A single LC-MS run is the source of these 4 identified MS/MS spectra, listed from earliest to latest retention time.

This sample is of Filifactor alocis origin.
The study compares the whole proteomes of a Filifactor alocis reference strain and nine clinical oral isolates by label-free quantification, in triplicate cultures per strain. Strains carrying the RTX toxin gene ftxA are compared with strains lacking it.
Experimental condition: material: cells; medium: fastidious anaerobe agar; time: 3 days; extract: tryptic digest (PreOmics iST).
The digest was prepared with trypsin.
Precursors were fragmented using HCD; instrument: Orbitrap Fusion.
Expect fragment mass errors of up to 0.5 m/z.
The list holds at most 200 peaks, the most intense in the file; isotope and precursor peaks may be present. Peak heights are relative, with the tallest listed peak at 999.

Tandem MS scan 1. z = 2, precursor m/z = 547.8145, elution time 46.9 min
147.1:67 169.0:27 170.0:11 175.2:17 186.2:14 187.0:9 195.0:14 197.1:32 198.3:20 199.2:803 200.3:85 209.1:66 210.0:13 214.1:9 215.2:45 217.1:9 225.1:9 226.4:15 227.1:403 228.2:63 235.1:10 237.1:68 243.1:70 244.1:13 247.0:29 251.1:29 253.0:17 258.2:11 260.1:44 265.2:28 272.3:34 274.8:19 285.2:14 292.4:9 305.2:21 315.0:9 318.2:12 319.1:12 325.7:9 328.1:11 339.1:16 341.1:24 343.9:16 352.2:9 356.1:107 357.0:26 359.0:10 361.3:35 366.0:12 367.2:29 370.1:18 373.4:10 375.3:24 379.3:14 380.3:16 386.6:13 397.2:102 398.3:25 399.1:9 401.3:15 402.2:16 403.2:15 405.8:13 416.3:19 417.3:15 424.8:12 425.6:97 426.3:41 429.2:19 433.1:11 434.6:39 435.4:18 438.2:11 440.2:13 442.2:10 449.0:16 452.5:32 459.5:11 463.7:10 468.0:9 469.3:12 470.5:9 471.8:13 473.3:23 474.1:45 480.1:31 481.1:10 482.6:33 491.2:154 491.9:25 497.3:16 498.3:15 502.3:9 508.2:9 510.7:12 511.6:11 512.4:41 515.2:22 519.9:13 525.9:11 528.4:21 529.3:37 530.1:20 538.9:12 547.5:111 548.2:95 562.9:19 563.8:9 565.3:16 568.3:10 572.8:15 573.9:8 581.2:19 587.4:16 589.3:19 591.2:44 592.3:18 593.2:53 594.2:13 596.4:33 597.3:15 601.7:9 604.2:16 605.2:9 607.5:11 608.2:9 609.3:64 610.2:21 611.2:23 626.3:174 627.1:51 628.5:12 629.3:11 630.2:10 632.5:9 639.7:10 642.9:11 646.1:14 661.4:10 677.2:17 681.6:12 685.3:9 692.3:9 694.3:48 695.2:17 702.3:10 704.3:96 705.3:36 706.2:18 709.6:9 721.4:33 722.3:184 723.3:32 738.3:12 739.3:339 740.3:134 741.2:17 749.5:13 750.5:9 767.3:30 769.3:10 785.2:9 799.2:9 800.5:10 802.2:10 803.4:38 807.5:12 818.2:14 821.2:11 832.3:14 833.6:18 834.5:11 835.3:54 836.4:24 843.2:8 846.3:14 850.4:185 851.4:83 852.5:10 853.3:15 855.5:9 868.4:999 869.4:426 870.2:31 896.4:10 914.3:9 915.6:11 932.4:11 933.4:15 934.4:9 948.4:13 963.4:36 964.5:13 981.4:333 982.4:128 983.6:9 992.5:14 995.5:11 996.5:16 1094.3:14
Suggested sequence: ILELNDHLK
Confidence in the match: 99%
Assignments:
y7 868.4
a2 199.2
y7+i 869.4
b2 227.1
y6 739.3
y8 981.4
y7-H2O 850.4
y6-NH3 722.3
y5 626.3
y8²⁺ 491.2
y6+i 740.3
y8+i 982.4
b3 356.1
y3 397.2
y7-H2O²⁺ 425.6
y2-NH3 243.1
y1 147.1
b2-H2O 209.1
y5-NH3 609.3
b7 835.3
y5+i 627.1
y2 260.1
y7²⁺ 434.6
y8-H2O 963.4
y6-H2O 721.4
y6-NH3+i 723.3
b3+i 357.0
y3+i 398.3
b7+i 836.4
y5-NH3+i 610.2
y8-H2O+i 964.5

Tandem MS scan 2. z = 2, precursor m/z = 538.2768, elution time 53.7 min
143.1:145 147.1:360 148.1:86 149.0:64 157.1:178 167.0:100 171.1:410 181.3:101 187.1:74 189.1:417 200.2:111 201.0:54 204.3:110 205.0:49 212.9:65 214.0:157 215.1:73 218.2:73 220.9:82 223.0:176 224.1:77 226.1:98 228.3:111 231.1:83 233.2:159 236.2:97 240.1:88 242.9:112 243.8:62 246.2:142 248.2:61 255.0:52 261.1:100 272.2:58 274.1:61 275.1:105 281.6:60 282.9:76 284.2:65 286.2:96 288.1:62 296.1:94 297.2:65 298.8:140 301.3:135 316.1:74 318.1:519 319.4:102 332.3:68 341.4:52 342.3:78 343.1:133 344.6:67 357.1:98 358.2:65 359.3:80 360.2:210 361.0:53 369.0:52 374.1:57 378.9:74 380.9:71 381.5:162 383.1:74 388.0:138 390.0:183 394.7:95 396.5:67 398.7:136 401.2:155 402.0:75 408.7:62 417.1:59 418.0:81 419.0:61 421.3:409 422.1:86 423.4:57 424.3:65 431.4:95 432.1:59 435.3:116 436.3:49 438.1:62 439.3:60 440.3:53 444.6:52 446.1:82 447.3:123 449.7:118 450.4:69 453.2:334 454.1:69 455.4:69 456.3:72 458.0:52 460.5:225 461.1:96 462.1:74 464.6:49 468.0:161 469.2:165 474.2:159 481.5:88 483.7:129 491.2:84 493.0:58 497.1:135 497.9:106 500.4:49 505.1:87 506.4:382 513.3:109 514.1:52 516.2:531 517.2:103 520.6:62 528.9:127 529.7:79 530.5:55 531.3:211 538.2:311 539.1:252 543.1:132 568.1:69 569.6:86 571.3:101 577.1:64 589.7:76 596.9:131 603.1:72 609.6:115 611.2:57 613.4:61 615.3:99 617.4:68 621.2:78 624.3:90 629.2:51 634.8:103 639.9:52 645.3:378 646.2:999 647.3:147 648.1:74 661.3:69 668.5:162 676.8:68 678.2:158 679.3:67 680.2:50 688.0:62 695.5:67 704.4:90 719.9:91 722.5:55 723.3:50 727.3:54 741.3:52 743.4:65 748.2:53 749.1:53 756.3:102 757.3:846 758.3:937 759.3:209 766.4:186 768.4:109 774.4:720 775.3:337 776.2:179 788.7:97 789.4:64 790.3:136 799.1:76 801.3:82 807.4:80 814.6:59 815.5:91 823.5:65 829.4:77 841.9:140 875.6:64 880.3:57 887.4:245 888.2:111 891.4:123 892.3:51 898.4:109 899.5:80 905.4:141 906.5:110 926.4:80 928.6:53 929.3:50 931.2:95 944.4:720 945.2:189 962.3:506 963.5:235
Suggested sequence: MGIQDGDLVK
Confidence in the match: 99%
Assignments:
y6 646.2
y7 774.4
y9 944.4
b2 189.1
b2-H2O 171.1
y1 147.1
y7+i 775.3
y8 887.4
y5 531.3
y9+i 945.2
y4 474.2
y6+i 647.3
y2 246.2
y8+i 888.2
y3 359.3
b3-H2O 284.2

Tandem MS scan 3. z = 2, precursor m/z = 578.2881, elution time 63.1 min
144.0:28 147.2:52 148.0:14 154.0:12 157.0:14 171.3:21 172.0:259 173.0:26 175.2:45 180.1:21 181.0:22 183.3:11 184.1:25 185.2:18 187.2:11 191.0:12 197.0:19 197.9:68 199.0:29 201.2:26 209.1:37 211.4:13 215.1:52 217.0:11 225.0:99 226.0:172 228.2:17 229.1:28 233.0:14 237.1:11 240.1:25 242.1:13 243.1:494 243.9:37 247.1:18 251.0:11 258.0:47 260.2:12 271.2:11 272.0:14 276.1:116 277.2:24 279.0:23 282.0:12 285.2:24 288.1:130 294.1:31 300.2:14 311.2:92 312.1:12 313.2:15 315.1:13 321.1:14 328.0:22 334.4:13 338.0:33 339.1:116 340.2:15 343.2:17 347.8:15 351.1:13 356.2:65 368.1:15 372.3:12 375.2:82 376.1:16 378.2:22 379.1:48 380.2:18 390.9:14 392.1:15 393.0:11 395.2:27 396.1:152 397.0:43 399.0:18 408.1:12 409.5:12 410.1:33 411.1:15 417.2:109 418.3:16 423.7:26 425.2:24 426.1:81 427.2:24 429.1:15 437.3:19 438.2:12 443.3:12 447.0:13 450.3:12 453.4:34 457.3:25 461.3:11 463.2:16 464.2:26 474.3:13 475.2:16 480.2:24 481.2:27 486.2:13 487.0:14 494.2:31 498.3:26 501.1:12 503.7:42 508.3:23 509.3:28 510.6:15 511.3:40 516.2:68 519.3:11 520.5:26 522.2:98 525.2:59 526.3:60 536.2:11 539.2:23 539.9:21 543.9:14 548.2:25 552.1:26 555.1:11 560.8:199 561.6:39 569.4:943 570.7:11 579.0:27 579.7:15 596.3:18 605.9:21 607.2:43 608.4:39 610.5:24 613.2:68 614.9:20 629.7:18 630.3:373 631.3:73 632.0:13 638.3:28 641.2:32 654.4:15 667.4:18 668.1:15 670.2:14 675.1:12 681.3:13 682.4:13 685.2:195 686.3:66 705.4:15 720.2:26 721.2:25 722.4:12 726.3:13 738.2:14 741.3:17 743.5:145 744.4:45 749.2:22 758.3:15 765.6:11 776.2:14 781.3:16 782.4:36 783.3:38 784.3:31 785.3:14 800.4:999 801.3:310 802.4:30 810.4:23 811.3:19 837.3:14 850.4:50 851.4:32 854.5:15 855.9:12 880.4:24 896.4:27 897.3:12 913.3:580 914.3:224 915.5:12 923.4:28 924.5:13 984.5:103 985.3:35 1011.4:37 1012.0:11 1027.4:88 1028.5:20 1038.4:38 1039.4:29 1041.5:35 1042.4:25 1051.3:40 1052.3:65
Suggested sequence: NGAIDYFVEK
Confidence in the match: 99%
Assignments:
y6 800.4
prec-H2O²⁺ 569.4
y7 913.3
b3 243.1
y6+i 801.3
b2 172.0
y7+i 914.3
y5 685.2
b3-NH3 226.0
y2 276.1
b4-NH3 339.1
y8 984.5
b3-H2O 225.0
y4 522.2
y3 375.2
y5+i 686.3
b4 356.2
a3 215.1
y6-NH3 783.3
y8+i 985.3
y9 1041.5
b4-H2O 338.0
a2 144.0
y9+i 1042.4
b8 880.4
y3+i 376.1

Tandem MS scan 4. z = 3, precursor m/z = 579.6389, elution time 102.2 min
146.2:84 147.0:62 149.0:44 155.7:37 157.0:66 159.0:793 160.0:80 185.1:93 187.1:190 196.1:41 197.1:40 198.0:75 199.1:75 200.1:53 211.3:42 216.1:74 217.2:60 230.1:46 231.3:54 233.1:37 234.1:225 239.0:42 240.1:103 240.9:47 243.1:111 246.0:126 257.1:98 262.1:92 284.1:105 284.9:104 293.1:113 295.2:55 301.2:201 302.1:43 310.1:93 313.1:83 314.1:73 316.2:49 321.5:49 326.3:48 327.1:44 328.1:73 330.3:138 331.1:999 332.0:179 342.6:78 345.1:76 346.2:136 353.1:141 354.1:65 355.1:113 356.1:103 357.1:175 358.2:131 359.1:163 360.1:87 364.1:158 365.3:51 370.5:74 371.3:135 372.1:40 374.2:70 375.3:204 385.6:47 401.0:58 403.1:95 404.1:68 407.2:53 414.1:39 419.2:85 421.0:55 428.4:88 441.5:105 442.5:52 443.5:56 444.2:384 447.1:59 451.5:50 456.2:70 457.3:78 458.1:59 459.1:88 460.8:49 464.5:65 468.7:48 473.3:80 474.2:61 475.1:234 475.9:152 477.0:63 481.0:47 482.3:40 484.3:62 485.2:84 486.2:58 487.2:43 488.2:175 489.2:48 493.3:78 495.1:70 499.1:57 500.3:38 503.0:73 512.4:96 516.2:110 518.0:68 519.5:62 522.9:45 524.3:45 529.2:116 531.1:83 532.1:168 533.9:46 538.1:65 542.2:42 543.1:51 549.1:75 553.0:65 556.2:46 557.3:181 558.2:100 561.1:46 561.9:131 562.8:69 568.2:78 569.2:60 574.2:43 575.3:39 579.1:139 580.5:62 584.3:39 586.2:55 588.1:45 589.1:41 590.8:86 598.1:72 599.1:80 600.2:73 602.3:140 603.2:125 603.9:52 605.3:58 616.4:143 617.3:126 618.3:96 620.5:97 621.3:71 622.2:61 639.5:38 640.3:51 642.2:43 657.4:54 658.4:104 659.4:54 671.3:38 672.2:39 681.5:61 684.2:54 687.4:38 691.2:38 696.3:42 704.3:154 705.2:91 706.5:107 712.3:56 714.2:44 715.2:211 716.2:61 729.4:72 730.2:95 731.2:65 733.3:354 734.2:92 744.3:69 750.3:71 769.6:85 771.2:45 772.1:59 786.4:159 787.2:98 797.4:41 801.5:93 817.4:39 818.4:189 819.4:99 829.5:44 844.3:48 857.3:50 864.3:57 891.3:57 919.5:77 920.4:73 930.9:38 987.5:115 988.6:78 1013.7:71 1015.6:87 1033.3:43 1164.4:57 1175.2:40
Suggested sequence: QQYEALWNFLIPSK
Confidence in the match: 99%
Assignments:
y3 331.1
imm W 159.0
y4 444.2
b6 733.3
y2 234.1
y7 818.4
y5 557.3
y6 or b11²⁺ 704.3
y7+i 819.4
b2 257.1
b3-NH3 403.1
b6+i 734.2
b9²⁺ 590.8
y3-H2O 313.1
b4 549.1
b8 1033.3